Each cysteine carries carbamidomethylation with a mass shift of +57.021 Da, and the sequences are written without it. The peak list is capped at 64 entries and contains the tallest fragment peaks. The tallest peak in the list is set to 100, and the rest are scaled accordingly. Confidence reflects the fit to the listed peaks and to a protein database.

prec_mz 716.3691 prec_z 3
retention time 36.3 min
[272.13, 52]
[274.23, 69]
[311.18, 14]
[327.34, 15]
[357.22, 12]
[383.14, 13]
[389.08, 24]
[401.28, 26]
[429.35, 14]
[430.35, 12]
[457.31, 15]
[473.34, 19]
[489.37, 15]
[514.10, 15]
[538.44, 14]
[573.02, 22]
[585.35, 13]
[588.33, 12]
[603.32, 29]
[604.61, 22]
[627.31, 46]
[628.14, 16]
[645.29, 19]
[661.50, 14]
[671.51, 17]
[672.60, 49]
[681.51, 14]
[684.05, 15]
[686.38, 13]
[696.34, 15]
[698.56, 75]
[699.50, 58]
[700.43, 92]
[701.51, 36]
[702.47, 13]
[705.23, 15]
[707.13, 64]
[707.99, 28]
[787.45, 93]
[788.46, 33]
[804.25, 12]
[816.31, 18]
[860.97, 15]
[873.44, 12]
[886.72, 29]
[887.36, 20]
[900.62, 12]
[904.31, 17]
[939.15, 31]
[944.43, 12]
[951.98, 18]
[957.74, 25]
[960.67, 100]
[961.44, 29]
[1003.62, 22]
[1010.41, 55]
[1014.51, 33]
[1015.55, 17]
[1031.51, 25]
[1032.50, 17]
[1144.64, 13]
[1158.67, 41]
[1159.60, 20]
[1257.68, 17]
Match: KVFGVNSATVISQDYHEPR 99%
Theoretical neutral mass: 2146.0807 Da
Precursor mass error: +2.2 ppm
Share of listed intensity explained: 28%
Bond coverage: 11 of 18
Neutral mass: 2146.085 Da
Assigned peaks:
[272.13, 52] (y(2))
[274.23, 69] (?)
[311.18, 14] (?)
[327.34, 15] (?)
[357.22, 12] (?)
[383.14, 13] (?)
[389.08, 24] (?)
[401.28, 26] (y(3))
[429.35, 14] (?)
[430.35, 12] (?)
[457.31, 15] (?)
[473.34, 19] (?)
[489.37, 15] (?)
[514.10, 15] (?)
[538.44, 14] (y(4))
[573.02, 22] (y(9)(2+))
[585.35, 13] (?)
[588.33, 12] (?)
[603.32, 29] (?)
[604.61, 22] (?)
[627.31, 46] (?)
[628.14, 16] (?)
[645.29, 19] (b(6))
[661.50, 14] (?)
[671.51, 17] (?)
[672.60, 49] (y(11)(2+))
[681.51, 14] (?)
[684.05, 15] (?)
[686.38, 13] (?)
[696.34, 15] (?)
[698.56, 75] (?)
[699.50, 58] (?)
[700.43, 92] (?)
[701.51, 36] (?)
[702.47, 13] (?)
[705.23, 15] (?)
[707.13, 64] (?)
[707.99, 28] (?)
[787.45, 93] (?)
[788.46, 33] (?)
[804.25, 12] (?)
[816.31, 18] (y(6))
[860.97, 15] (?)
[873.44, 12] (?)
[886.72, 29] (?)
[887.36, 20] (?)
[900.62, 12] (?)
[904.31, 17] (?)
[939.15, 31] (?)
[944.43, 12] (y(7))
[951.98, 18] (?)
[957.74, 25] (?)
[960.67, 100] (y(17)(2+))
[961.44, 29] (?)
[1003.62, 22] (b(10))
[1010.41, 55] (y(18)(2+))
[1014.51, 33] (y(8)-NH3)
[1015.55, 17] (y(8)-NH3 13C)
[1031.51, 25] (y(8))
[1032.50, 17] (y(8) 13C)
[1144.64, 13] (y(9))
[1158.67, 41] (?)
[1159.60, 20] (?)
[1257.68, 17] (?)

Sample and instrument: Derived from Cutibacterium granulosum DSM 20700. Proteins were subjected to digestion with trypsin. How were the spectra acquired? On Orbitrap Fusion Lumos, using CID. Fragments were measured at unit resolution, so match them within 0.5 m/z.